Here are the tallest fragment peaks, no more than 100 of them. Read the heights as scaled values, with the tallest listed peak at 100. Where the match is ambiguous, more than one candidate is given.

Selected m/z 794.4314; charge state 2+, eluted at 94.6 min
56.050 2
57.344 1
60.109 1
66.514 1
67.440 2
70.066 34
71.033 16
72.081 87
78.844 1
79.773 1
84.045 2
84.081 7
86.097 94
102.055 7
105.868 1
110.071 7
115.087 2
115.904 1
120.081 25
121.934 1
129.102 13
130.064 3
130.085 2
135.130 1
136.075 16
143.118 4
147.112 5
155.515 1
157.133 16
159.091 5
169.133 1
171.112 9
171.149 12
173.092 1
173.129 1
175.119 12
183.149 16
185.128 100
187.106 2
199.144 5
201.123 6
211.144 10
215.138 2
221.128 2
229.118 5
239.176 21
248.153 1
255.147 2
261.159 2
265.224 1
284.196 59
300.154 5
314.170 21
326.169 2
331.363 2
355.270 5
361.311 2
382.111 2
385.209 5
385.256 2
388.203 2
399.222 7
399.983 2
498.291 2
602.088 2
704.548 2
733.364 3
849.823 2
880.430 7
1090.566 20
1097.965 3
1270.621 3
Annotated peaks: 175.119: y1, 385.256: y3, 733.364: y6, 880.430: y7, 1090.566: y9, 185.128: b2, 284.196: b3, 498.291: b5, 157.133: a2, 143.118: internal-AV-28, 171.112: internal-AV, 171.149: internal-VV-28, 183.149: internal-PL-28, 199.144: internal-VV, 211.144: internal-PL, 261.159: internal-LF, 314.170: internal-VVD, 326.169: internal-DPL, 385.209: internal-AVVD, 70.066: immonium P, 72.081: immonium V, 84.045: immonium Q-17, 86.097: immonium L/I, 120.081: immonium F
Best candidate: LAVVDPLFGM[+31.9898]QPIR
Probability correct: 90%
Calculated monoisotopic mass: 1586.8490 Da; Mass error: -0.5 ppm; Intensity explained: 75%; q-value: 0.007; From protein: Asparagine synthetase [glutamine-hydrolyzing] (ASNS, P08243)

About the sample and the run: The sample was sourced from Homo sapiens. Sample conditions: strain: SH-SY5Y; material: cell lysate tryptic digest (pooled, untreated cells); treatment: tyrosinase conversion; dose: tyrosinase:peptide 2:1. For digestion, trypsin was used. The instrument used was Q Exactive.